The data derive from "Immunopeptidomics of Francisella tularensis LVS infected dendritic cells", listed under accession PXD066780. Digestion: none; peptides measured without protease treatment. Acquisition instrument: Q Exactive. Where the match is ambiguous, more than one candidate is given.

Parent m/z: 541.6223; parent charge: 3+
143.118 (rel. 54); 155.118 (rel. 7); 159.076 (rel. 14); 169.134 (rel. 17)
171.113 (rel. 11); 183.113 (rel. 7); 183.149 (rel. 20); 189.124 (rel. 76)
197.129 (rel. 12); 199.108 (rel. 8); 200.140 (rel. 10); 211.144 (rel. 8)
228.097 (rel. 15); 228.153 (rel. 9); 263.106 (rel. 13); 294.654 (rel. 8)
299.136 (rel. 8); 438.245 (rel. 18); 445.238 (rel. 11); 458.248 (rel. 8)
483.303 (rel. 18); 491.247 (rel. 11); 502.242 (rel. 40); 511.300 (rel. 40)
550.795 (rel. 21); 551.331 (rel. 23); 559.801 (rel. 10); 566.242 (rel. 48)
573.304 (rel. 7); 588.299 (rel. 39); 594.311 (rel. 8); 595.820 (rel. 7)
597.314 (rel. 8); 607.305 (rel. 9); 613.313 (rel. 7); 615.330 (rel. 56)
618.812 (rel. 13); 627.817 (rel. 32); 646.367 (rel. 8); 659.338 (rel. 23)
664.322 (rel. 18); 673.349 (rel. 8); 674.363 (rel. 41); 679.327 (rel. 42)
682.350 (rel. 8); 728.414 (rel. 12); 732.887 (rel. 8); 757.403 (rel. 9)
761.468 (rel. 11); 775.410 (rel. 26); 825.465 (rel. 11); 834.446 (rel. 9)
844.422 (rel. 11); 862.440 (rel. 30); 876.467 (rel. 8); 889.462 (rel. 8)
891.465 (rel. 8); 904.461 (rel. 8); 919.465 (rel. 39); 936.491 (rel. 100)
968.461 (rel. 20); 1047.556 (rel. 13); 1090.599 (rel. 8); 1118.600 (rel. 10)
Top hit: SPRAVYTSGKASSAAGL - almost certain
Calculated mass: 1621.8424 Da | Explained intensity: 33% | Cleavages seen: 9 of 16 | Protein match: DNA replication licensing factor MCM6 (Mcm6, P97311)
Peak assignments: 189.124 is y2; 511.300 is b5; 674.363 is b6; 775.410 is b7; 862.440 is b8; 919.465 is b9; 1047.556 is b10; 1118.600 is b11; 559.801 is b11++; 682.350 is b14++; 171.113 is y2-H2O; 597.314 is y13-H2O++; 757.403 is b7-H2O; 550.795 is b11-H2O++; 594.311 is b12-H2O++; 673.349 is b14-H2O++; 483.303 is a5; 646.367 is a6; 834.446 is a8; 891.465 is a9; 1090.599 is a11